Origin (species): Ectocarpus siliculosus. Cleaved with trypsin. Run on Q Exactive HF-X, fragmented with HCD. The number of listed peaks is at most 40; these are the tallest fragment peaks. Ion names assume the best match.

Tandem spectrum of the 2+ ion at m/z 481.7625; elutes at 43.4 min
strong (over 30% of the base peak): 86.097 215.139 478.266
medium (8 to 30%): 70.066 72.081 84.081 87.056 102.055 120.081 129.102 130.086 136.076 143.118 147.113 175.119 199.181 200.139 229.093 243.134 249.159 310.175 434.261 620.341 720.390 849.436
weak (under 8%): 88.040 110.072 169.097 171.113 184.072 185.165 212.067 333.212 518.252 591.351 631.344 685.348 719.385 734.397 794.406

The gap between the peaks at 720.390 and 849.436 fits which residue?
The peaks are 129.046 apart, matching glutamate (E) with residue mass 129.043.

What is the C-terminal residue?
Residue: lysine (K).

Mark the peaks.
{"70.07": "imm(P)", "84.08": "imm(K-NH3)", "86.10": "imm(L/I)", "102.06": "imm(E)", "129.10": "y1-H2O", "130.09": "y1-NH3", "136.08": "imm(Y)", "147.11": "y1", "169.10": "internal-PA", "215.14": "a2", "243.13": "b2", "310.18": "y2", "478.27": "y4", "591.35": "y5", "720.39": "y6", "849.44": "y7"}

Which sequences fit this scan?
1. LEELPAYK [almost certain, 99%]

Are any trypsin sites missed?
Zero missed sites.

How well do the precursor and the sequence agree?
The calculated m/z is 481.7633, so the error is -1.7 ppm.

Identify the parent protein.
PCI domain-containing protein (Esi_0013_0142, D8LEC4), residues 288 to 295.